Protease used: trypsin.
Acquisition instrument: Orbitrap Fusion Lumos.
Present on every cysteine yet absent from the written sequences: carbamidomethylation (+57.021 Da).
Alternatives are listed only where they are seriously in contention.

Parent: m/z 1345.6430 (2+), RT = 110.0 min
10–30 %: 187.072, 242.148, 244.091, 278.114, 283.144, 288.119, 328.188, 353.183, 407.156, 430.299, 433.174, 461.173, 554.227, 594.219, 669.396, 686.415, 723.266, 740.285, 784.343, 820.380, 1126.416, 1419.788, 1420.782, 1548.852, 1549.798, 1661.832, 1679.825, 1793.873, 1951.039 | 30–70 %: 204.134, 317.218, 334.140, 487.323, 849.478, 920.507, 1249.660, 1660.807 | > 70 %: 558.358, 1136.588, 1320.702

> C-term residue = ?
The residue is lysine (K).

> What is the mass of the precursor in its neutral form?
From (m/z − 1.00728) × 2 we get 2689.271 Da.

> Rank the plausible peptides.
GEFYNEASNMQVAISEAYQAGLIGK, 0.99

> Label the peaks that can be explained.
b2 = 187.072, y2 = 204.134, int. AGL = 242.148, int. NE = 244.091, int. YN = 278.114, int. EAS = 288.119, y3 = 317.218, b3 = 334.140, int. YNE = 407.156, y4 = 430.299, y5 = 487.323, y6 = 558.358, b5-17 = 594.219, y7-17 = 669.396, y7 = 686.415, b6-17 = 723.266, b6 = 740.285, y8 = 849.478, y9 = 920.507, b10-17 = 1126.416, y11 = 1136.588, y12 = 1249.660, y13 = 1320.702, y14 = 1419.788, y14 13C = 1420.782, y16-17 = 1661.832

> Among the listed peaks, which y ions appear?
y2, y3, y4, y5, y6, y7, y8, y9, y11, y12, y13 and y14.

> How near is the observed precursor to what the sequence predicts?
The m/z should be 1345.6420 in theory, so the error is +0.8 ppm.

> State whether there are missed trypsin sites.
No, none.